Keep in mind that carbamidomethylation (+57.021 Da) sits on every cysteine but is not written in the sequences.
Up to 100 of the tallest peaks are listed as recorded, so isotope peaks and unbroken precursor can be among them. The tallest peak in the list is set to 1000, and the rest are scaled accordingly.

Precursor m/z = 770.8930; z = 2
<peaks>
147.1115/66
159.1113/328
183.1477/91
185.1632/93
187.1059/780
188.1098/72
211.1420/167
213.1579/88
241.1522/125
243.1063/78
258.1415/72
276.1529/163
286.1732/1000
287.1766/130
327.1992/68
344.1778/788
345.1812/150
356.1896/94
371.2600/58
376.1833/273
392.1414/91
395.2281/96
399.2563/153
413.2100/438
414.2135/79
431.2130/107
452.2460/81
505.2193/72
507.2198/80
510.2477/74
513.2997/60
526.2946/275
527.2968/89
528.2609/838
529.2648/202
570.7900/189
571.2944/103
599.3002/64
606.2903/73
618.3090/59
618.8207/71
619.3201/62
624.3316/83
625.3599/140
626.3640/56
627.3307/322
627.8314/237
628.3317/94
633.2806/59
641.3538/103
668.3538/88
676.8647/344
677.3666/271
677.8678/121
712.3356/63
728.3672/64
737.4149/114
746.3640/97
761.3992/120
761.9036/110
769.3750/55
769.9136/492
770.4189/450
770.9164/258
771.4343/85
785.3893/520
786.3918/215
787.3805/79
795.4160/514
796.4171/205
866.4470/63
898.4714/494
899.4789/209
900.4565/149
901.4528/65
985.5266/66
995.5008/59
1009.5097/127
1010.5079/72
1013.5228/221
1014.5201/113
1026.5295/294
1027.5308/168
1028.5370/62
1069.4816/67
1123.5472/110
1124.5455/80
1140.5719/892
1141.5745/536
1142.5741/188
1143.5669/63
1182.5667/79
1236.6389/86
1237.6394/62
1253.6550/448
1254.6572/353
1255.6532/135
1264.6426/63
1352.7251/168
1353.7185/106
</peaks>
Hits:
1) LLQDEFPGIPSPLD - 99%
Mods: none
Error: -6.9 ppm
Cleavages seen: 6 of 13
Order not fixed by the main ion series: L1-E5, P7-G8, P12-D14
Fragment assignments: {"344.18": "y(3)", "345.18": "y(3) isotope", "392.14": "internal-DEF", "395.23": "internal-IPSP", "413.21": "y(4)-H2O", "414.21": "y(4)-H2O isotope", "431.21": "y(4)", "452.25": "b(4)-H2O", "510.25": "y(5)-H2O", "528.26": "y(5)", "529.26": "y(5) isotope", "599.30": "b(5)", "641.35": "y(6)", "728.37": "b(6)-H2O", "746.36": "b(6)", "795.42": "y(8)", "796.42": "y(8) isotope", "900.46": "b(8)", "901.45": "b(8) isotope", "985.53": "a(9)", "995.50": "b(9)-H2O", "1013.52": "b(9)", "1014.52": "b(9) isotope"}

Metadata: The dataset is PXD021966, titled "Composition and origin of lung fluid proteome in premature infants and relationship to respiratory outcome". The sample comes from Homo sapiens. The sample: material: tracheal aspirate; clinical group: intubated premature infant with lung injury. Proteins were cut into peptides with trypsin. Acquired on Q Exactive with HCD.